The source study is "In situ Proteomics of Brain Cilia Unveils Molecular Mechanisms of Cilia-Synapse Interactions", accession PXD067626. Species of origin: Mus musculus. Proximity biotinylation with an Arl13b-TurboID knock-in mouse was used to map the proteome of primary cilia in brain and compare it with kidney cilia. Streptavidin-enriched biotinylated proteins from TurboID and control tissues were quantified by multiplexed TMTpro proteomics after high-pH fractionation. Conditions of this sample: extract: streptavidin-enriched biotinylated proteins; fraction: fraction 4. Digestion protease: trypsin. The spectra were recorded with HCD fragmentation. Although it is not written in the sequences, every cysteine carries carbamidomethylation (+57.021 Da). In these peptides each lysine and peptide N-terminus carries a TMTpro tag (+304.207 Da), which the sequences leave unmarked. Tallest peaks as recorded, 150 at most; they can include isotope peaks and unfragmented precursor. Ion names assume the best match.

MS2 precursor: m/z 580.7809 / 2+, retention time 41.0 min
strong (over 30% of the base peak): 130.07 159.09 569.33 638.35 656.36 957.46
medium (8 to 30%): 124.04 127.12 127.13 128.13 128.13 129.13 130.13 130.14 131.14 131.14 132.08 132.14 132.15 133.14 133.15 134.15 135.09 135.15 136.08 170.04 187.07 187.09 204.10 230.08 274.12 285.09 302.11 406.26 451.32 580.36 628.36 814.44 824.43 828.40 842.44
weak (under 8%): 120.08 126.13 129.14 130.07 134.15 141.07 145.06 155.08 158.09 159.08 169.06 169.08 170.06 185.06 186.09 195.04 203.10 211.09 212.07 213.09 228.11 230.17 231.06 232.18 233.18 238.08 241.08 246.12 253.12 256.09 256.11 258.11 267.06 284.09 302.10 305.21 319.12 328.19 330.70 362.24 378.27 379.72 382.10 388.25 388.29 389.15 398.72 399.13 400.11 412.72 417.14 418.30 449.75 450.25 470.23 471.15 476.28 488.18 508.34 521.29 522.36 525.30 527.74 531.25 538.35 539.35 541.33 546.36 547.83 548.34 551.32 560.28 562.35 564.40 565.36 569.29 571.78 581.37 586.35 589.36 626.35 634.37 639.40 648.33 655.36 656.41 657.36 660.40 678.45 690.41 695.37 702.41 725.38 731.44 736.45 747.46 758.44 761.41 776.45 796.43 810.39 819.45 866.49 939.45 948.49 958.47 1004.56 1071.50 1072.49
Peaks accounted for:
126.13,reporter ion
127.12,reporter ion
127.13,reporter ion
128.13,reporter ion
128.13,reporter ion
129.13,reporter ion
129.14,reporter ion
130.13,reporter ion
130.14,reporter ion
131.14,reporter ion
131.14,reporter ion
132.14,reporter ion
132.15,reporter ion
133.14,reporter ion
133.15,reporter ion
134.15,reporter ion
134.15,reporter ion
135.15,reporter ion
136.08,immonium Y
159.09,immonium W
186.09,y2-H2O
187.07,y2-NH3
204.10,y2
230.08,DN internal
246.12,SW-CO internal
256.11,SW-H2O internal
274.12,SW internal
302.10,y3-NH3
302.11,WD internal
305.21,cleaved tag
319.12,y3
378.27,a1
389.15,SWD internal
406.26,b1
488.18,y4-NH3
541.33,a2
551.32,b2-H2O
569.33,b2
571.78,p-H2O²⁺
628.36,a3
638.35,b3-H2O
656.36,b3
657.36,b3 iso1
814.44,a4
824.43,b4-H2O
842.44,b4
939.45,b5-H2O
957.46,b5
958.47,b5 iso1
1071.50,b6
Likeliest peptide: TYSWDNA (fairly high)
Error: +0.2 ppm | Matched intensity: 64% | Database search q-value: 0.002 | Precursor neutral mass: 1159.547 Da | Specificity: one end was not made by the enzyme | Order taken from the database: none